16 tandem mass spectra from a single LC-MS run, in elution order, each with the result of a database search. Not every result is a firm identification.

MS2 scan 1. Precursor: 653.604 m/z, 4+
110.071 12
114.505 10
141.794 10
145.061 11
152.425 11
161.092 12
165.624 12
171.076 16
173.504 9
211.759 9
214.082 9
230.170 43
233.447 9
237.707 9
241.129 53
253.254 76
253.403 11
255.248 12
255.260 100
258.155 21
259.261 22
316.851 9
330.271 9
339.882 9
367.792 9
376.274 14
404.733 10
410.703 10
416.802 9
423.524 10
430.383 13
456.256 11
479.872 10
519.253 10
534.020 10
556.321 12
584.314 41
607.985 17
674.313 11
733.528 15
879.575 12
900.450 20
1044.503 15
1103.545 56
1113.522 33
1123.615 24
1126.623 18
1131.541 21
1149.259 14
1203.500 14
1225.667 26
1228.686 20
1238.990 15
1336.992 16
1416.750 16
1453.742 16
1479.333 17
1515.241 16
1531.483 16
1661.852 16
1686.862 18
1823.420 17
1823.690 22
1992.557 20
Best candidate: TRPTQTGTGSGSVTSTETEK(+229.16)K(+229.16) [90%]
Ion assignments: tag ion (230.170), b2-NH3 (241.129), b2 (258.155), y1 (376.274), b4 (456.256), a5 (556.321), b5 (584.314), y2 (733.528), b9 (900.450), b11 (1044.503), a12 (1103.545), b12-H2O (1113.522), b12 (1131.541)

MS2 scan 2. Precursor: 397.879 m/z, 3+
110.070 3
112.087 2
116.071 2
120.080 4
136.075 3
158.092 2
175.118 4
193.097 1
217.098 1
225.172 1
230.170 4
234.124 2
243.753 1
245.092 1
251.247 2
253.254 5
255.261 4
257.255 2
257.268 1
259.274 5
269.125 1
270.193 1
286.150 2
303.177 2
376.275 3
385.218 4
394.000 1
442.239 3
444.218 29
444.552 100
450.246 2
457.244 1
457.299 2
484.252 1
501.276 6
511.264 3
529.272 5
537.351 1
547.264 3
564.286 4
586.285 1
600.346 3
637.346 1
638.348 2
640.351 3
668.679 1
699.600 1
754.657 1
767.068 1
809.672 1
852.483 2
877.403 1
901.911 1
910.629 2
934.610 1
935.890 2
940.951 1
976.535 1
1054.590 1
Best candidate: RLDGSVNFQR [85%] or RIDGSVNFQR [15%]
Ion assignments for the first candidate: immonium R-NH3 (112.087), immonium F (120.080), y1-NH3 (158.092), y1 (175.118), b2 (270.193), y2-NH3 (286.150), y2 (303.177), b3 (385.218), b4 (442.239), y3 (450.246), a5 (501.276), b5-H2O (511.264), b5 (529.272), y4-NH3 (547.264), y4 (564.286)

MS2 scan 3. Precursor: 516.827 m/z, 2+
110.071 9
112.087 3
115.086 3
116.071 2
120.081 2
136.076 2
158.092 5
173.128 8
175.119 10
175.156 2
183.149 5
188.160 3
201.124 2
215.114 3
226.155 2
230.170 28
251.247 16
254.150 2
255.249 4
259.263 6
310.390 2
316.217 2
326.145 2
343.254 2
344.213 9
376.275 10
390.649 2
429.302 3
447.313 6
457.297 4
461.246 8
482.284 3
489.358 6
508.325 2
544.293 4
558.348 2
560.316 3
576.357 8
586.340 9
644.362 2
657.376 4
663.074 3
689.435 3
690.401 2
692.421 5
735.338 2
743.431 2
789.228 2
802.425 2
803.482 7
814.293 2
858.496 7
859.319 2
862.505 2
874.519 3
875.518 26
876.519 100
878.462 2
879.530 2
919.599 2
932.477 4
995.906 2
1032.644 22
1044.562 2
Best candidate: no peptide assigned

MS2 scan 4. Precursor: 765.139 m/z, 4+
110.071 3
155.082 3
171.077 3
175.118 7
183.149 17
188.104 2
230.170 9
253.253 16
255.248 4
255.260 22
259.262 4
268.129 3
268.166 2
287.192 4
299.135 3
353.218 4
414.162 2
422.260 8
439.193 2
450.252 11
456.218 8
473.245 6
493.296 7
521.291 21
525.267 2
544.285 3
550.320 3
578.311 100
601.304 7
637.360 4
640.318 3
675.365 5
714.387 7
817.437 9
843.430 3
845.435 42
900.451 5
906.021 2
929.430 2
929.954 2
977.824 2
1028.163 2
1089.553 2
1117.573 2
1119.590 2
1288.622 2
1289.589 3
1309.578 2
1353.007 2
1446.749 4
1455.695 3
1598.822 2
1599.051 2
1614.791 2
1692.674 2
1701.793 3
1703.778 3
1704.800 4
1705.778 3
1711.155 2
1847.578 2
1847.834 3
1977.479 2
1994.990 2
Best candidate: (+229.16)-GYAGPP(+15.99)GP(+15.99)IGSP(+15.99)GQDGDK(+229.16)GEIGAP(+15.99)GQR [70%]
Ion assignments: int. GP (155.082), int. P(+15.99)G (171.077), y1 (175.118), tag ion (230.170), int. GPP(+15.99) (268.129), b1 (287.192), int. P(+15.99)GQ (299.135), int. P(+15.99)GQD (414.162), a2 (422.260), b2 (450.252), y4-NH3 (456.218), y4 (473.245), a3 (493.296), b3 (521.291), y5 (544.285), a4 (550.320), b4 (578.311), y6 (601.304), b5 (675.365), y7 (714.387), a7 (817.437), y8 (843.430), b7 (845.435), y9 (900.451)

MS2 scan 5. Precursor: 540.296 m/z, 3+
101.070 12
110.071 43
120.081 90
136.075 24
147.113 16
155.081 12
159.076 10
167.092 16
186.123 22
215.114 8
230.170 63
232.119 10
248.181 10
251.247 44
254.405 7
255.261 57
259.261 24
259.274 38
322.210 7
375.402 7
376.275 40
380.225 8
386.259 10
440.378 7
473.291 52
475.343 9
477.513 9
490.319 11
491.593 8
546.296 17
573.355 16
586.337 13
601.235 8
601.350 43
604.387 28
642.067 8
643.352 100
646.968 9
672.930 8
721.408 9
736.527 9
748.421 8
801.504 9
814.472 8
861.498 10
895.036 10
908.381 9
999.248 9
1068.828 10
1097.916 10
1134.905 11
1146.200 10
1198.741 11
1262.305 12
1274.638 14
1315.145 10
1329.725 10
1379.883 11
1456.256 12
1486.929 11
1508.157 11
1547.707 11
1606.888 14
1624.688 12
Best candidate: DK(+229.16)QFIDPGVTGGR [99%]
Ion assignments: immonium Q (101.070), immonium F (120.081), y2-NH3 (215.114), tag ion (230.170), b2 (473.291), y6 (546.296), a3 (573.355), b3 (601.350), y7 (643.352), b4 (748.421), b5 (861.498)

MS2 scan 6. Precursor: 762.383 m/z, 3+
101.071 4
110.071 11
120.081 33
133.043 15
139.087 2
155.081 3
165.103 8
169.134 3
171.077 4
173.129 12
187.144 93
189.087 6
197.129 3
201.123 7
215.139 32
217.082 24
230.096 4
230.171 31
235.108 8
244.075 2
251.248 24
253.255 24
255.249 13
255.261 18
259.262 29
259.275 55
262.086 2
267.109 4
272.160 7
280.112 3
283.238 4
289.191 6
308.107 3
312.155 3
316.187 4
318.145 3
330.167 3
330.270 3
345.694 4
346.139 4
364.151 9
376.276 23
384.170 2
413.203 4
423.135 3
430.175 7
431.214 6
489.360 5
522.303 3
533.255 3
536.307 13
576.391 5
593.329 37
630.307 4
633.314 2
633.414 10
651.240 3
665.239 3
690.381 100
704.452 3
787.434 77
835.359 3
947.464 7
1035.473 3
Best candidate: SIAIHEGPDDLGM(+15.99)GGDAGSLK(+229.16) [90%]
Ion assignments: immonium H (110.071), a2 (173.129), b2 (201.123), tag ion (230.171), b3 (272.160), y1 (376.276), y2 (489.360), b5 (522.303), y3 (576.391), y4 (633.414), y5 (704.452), b10 (1035.473)

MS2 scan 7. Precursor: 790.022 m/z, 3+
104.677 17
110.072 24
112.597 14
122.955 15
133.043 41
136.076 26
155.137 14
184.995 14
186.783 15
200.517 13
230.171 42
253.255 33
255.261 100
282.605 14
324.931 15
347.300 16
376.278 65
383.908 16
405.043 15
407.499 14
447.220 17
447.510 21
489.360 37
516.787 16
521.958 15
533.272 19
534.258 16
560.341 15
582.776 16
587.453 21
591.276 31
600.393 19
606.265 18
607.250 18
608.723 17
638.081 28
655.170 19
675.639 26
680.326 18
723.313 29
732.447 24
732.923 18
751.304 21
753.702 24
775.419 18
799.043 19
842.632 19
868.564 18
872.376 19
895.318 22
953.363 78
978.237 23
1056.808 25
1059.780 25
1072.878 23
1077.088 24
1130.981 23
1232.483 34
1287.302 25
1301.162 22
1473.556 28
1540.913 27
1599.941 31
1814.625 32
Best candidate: (+229.16)-GC(+57.02)SGC(+57.02)SDTC(+57.02)QMYNELK(+229.16) [99%]
Ion assignments: immonium C(cam) (133.043), immonium Y (136.076), tag ion (230.171), y1 (376.278), b2 (447.220), y2 (489.360), b3 (534.258), b4 (591.276), y3-H2O (600.393), a5 (723.313), y4 (732.447), b5 (751.304), b7 (953.363), b11 (1473.556)

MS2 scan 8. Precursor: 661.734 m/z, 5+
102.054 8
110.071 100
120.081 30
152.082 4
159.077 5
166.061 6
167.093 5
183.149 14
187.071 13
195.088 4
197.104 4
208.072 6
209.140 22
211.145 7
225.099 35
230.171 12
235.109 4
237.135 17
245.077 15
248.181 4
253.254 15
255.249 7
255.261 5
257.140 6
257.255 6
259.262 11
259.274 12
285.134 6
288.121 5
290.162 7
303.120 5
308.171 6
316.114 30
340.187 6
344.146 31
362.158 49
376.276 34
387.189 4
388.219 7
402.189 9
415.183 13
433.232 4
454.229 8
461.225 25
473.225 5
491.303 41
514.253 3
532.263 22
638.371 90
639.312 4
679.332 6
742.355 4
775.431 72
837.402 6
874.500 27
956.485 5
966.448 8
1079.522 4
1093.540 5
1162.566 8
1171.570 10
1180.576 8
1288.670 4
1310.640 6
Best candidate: SHHVAFSAELTHPIENM(+15.99)VADEVVHFDK(+229.16) [80%] or SHHVAFSAELTHP(+15.99)IENMVADEVVHFDK(+229.16) [20%]
Ion assignments for the first candidate: immonium E (102.054), immonium H (110.071), immonium F (120.081), int. SA (159.077), int. PI-CO (183.149), int. AD (187.071), a2 (197.104), int. HV-CO (209.140), int. PI (211.145), b2 (225.099), tag ion (230.171), int. FS (235.109), int. HV (237.135), int. DE (245.077), int. HF-CO (257.140), int. HF (285.134), int. SAE (288.121), int. HVA (308.171), int. ADE (316.114), int. PIE (340.187), b3-H2O (344.146), b3 (362.158), y1 (376.276), y4++ (388.219), int. VADE (415.183), a4 (433.232), int. PIEN (454.229), b4 (461.225), y2 (491.303), b5-H2O (514.253), b5 (532.263), y3 (638.371), b6 (679.332), y4 (775.431), b8 (837.402), y5 (874.500), b9 (966.448), b10 (1079.522), b11-H2O (1162.566), b11 (1180.576), y9 (1288.670)

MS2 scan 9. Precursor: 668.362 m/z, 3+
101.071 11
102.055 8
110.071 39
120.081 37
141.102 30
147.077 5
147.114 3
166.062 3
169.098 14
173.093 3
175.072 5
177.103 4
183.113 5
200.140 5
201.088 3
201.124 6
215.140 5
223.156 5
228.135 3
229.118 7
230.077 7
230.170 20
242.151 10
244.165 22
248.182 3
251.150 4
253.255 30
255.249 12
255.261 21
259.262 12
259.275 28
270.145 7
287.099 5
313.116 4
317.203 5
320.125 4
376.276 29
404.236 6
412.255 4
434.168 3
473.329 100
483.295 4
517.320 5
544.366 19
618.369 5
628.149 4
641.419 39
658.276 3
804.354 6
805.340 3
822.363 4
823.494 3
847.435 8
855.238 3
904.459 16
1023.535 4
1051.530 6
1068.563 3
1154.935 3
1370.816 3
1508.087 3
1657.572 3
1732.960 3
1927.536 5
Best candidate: SSLTNDGFLQVEAPAPK(+229.16) [90%]
Ion assignments: immonium Q (101.071), immonium E (102.055), immonium F (120.081), a2 (147.077), b2 (175.072), tag ion (230.170), b3-H2O (270.145), int. NDG (287.099), int. DGF (320.125), y1 (376.276), int. NDGF (434.168), y2 (473.329), y3 (544.366), y4 (641.419), b8-H2O (804.354), b8-NH3 (805.340), b8 (822.363), y6-H2O (823.494)

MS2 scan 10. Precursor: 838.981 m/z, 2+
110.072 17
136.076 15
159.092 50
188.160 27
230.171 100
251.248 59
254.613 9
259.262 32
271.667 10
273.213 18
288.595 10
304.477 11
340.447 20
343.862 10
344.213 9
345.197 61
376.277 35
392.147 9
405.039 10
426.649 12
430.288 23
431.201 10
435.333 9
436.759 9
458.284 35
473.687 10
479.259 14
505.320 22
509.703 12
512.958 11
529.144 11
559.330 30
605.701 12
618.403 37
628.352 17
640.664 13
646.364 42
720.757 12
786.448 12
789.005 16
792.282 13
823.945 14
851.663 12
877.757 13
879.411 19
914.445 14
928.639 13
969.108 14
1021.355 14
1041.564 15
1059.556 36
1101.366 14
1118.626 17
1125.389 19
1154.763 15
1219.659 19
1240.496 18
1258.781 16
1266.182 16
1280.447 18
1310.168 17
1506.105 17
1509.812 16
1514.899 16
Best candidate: (+229.16)-DLTSLNADLEK(+229.16) [99%]
Ion assignments: tag ion (230.171), b1 (345.197), y1 (376.277), a2 (430.288), b2 (458.284), y2 (505.320), b3 (559.330), y3 (618.403), b4-H2O (628.352), b4 (646.364), b8 (1059.556), y8 (1118.626)

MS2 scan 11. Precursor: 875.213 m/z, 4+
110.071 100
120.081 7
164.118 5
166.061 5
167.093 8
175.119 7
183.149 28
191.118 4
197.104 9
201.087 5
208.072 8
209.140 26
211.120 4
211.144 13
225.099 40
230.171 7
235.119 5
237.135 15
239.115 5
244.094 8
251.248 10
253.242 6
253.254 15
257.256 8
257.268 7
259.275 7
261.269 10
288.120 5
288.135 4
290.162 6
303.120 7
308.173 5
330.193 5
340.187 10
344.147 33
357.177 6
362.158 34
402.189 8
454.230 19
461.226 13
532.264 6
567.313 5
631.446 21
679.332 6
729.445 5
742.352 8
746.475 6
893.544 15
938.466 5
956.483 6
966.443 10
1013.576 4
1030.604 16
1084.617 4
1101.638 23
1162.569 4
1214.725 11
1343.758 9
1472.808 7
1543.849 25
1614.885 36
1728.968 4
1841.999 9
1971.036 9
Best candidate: SHHVAFSAELTHPIENIAAEEIAHFDK(+229.16)VR [99%]
Ion assignments: immonium H (110.071), immonium F (120.081), y1 (175.119), int. PI-CO (183.149), a2 (197.104), int. AE (201.087), int. HV-CO (209.140), int. TH-CO (211.120), int. PI (211.144), b2 (225.099), tag ion (230.171), int. HP (235.119), int. HV (237.135), int. TH (239.115), int. EN (244.094), int. SAE (288.120), int. HVA (308.173), int. PIE (340.187), b3-H2O (344.147), int. IEN (357.177), b3 (362.158), int. PIEN (454.230), b4 (461.226), b5 (532.264), int. PIENI (567.313), y3 (631.446), b6 (679.332), y4-NH3 (729.445), y4 (746.475), y5 (893.544), b9 (966.443), y6-NH3 (1013.576), y6 (1030.604), y7-NH3 (1084.617), y7 (1101.638), b11-H2O (1162.569), y8 (1214.725), y9 (1343.758), y10 (1472.808), y11 (1543.849), y12 (1614.885), y14 (1841.999), y15 (1971.036)

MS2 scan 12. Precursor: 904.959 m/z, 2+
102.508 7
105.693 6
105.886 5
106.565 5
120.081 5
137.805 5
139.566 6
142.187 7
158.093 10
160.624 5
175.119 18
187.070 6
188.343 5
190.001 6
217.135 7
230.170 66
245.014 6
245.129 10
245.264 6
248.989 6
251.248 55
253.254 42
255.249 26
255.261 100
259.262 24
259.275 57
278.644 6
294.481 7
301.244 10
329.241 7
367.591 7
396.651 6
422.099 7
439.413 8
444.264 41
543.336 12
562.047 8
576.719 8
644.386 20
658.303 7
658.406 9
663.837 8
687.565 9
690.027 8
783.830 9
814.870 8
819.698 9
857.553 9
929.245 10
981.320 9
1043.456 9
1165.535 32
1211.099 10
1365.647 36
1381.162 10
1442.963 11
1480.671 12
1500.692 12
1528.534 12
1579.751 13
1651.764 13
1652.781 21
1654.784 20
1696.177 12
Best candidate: (+229.16)-VDVTPFLESC(+57.02)QER [70%]
Ion assignments: immonium F (120.081), y1-NH3 (158.093), y1 (175.119), tag ion (230.170), a1 (301.244), b1 (329.241), b2 (444.264), b3 (543.336), b4 (644.386), y9 (1165.535), y11 (1365.647), y12 (1480.671)

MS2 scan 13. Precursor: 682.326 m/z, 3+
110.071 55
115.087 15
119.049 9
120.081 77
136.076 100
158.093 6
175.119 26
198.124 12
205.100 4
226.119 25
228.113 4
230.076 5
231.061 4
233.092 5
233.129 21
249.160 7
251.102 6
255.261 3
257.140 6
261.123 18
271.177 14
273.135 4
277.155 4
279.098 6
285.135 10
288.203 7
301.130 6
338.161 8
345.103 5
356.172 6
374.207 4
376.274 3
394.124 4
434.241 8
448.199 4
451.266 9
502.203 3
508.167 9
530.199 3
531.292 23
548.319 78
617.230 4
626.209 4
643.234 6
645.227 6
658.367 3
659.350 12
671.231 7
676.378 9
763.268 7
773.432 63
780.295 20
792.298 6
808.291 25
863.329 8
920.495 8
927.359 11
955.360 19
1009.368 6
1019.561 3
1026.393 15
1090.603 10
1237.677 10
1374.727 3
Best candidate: YDDNYHFAVFPQPYLR [99%]
Ion assignments: immonium H (110.071), immonium F (120.081), immonium Y (136.076), y1-NH3 (158.093), y1 (175.119), int. PQ-CO (198.124), int. PQ (226.119), int. DN (230.076), int. DD (231.061), int. PY-CO (233.129), int. YL-CO (249.160), a2 (251.102), int. HF-CO (257.140), int. PY (261.123), y2-NH3 (271.177), int. YH-CO (273.135), int. YL (277.155), b2 (279.098), int. HF (285.135), y2 (288.203), int. YH (301.130), int. DDN (345.103), int. HFA (356.172), int. PYL (374.207), b3 (394.124), y3-NH3 (434.241), int. YHF (448.199), y3 (451.266), b4 (508.167), int. DNYH (530.199), y4-NH3 (531.292), y4 (548.319), a5 (643.234), y5-NH3 (659.350), b5 (671.231), y5 (676.378), y6 (773.432), a6 (780.295), b6 (808.291), y7 (920.495), a7 (927.359), b7 (955.360), b8-NH3 (1009.368), y8 (1019.561), b8 (1026.393), y9 (1090.603), y10 (1237.677), y11 (1374.727)

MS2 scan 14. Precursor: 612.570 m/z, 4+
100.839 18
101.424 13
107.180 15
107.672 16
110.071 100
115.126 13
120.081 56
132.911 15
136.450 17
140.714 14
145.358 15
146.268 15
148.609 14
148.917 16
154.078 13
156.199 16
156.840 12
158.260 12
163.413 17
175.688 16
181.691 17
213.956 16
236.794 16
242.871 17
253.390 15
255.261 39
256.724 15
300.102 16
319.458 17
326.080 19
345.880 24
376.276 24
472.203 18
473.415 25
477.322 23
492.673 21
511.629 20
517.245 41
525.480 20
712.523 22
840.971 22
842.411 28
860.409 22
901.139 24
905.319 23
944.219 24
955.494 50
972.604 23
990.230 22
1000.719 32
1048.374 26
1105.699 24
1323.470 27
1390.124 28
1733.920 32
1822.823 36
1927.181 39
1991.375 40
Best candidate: (+229.16)-GDDPVEIHIALN(+0.98)GFDM(+15.99)TK(+229.16) [50%]
Ion assignments: immonium H (110.071), immonium F (120.081), y1 (376.276), y2 (477.322), b3 (517.245), b6 (842.411), b7 (955.494)

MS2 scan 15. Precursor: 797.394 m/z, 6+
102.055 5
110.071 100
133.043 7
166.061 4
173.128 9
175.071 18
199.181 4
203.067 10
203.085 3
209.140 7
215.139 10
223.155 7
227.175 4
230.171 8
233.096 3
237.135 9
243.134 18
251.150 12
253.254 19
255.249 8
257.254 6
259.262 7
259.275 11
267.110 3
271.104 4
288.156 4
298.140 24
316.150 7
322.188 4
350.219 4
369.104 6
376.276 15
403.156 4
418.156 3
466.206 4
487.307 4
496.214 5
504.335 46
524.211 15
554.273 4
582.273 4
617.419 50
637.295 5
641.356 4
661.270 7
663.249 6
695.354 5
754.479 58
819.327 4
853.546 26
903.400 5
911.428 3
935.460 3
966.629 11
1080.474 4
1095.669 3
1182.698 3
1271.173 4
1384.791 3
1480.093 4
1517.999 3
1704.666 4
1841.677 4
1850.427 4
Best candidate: DSILEM(+15.99)ALHVNDHDEMIIHADAEHLELGC(+57.02)ASNSEIVHLQK(+229.16) [50%] or DSILEMALHVNDHDEM(+15.99)IIHADAEHLELGC(+57.02)ASNSEIVHLQK(+229.16) [40%]
Ion assignments for the first candidate: immonium E (102.055), immonium H (110.071), immonium C(cam) (133.043), a2 (175.071), int. IL-CO (199.181), b2 (203.067), int. HV-CO (209.140), int. LE-CO (215.139), int. LH-CO (223.155), int. IL (227.175), tag ion (230.171), int. HV (237.135), int. LE (243.134), int. LH (251.150), int. EH (267.110), a3 (288.156), b3-H2O (298.140), b3 (316.150), int. ALH (322.188), int. LHV (350.219), y1 (376.276), int. SNSE (418.156), int. HVND (466.206), y2-NH3 (487.307), y2 (504.335), b10-H2O++ (554.273), y3 (617.419), y4 (754.479), y5 (853.546), y6 (966.629), y7 (1095.669), y8 (1182.698)

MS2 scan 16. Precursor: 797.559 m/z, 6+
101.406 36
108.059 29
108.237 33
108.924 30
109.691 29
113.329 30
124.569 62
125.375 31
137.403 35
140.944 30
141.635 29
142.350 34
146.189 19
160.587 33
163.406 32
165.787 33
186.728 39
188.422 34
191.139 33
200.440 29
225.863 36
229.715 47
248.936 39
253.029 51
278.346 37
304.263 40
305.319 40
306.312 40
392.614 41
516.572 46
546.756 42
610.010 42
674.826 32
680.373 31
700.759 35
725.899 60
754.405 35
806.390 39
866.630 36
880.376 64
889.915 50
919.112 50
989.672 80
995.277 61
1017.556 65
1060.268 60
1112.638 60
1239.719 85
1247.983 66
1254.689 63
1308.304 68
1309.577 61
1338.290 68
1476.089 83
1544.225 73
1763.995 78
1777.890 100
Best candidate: (+229.16)-MYRIINASNSM(+15.99)SDIIQDARVYSYYLSMYWGSFATC(+57.02)K(+229.16) isolated at M+1 [20%] or (+229.16)-MYRIINASNSMSDIIQDARVYSYYLSM(+15.99)YWGSFATC(+57.02)K(+229.16) isolated at M+1 [15%] or (+229.16)-MYRIINASN(+0.98)SMSDIIQDARVYSYYLSM(+15.99)YWGSFATC(+57.02)K(+229.16) [10%] or (+229.16)-MYRIIN(+0.98)ASNSMSDIIQDARVYSYYLSM(+15.99)YWGSFATC(+57.02)K(+229.16) [10%]
Ion assignments for the first candidate: y9++ (674.826), b3 (680.373)

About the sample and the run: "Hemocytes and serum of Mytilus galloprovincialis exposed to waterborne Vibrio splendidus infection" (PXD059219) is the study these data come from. Origin (species): Mytilus galloprovincialis. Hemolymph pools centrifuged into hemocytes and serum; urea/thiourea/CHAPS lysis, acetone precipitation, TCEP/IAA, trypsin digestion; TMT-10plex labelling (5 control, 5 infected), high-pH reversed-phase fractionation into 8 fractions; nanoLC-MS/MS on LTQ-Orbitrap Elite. Cleavage enzyme: trypsin. Spectra were acquired on LTQ Orbitrap Elite.